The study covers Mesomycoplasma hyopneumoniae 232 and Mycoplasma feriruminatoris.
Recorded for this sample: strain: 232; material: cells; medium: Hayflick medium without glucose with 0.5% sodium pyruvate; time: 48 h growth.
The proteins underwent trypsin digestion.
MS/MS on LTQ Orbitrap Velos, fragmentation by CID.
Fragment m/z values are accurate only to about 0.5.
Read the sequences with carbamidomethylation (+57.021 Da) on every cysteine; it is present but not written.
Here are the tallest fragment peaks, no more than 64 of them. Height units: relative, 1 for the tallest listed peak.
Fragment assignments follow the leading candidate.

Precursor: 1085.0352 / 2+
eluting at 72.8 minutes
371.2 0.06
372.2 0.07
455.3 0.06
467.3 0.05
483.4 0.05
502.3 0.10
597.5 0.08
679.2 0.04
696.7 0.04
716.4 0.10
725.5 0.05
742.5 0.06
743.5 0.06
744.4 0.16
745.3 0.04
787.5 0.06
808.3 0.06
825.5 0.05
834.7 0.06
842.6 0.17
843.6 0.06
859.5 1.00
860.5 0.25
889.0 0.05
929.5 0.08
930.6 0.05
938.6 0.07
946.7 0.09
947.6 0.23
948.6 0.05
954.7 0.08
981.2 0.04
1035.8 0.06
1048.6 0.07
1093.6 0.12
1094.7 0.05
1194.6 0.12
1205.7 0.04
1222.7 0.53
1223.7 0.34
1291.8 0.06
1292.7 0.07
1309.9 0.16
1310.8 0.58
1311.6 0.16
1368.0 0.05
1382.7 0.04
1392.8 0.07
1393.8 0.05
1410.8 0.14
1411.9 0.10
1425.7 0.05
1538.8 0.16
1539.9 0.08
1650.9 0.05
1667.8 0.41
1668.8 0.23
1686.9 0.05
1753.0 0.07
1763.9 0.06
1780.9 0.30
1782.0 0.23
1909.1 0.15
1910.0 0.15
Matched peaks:
502.3,y4
860.5,y7
947.6,y8
1223.7,y10
1310.8,y11
1425.7,y12
1686.9,y14
483.4,b4
597.5,b5
744.4,b6
859.5,b7
946.7,b8
1093.6,b9
1222.7,b10
1410.8,b12
1538.8,b13
1667.8,b14
1780.9,b15
1909.1,b16
372.2,y3-17
742.5,y6-17
1291.8,b11-18
1392.8,b12-18
1650.9,b14-17
1763.9,b15-17
455.3,a4
716.4,a6
1194.6,a10
1382.7,a12
1753.0,a15
842.6,b7-17 or y7-18
745.3,b6 M+1
948.6,y8 M+1
1094.7,b9 M+1
1311.6,y11 M+1
1411.9,b12 M+1
1539.9,b13 M+1
1782.0,b15 M+1
1910.0,b16 M+1
Assignment: RVNINFDSFESTQELQNK 0.99
Mods: none
Monoisotopic mass: 2168.0498 Da
Error: +2.8 ppm
Cleavages seen: 13 of 17
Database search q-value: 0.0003
From protein: DUF1410 domain-containing protein (mhp447, Q600K8)
Position in protein: 318-335
Measured neutral mass: 2168.056 Da
Order taken from the database: R1-I4, N17-K18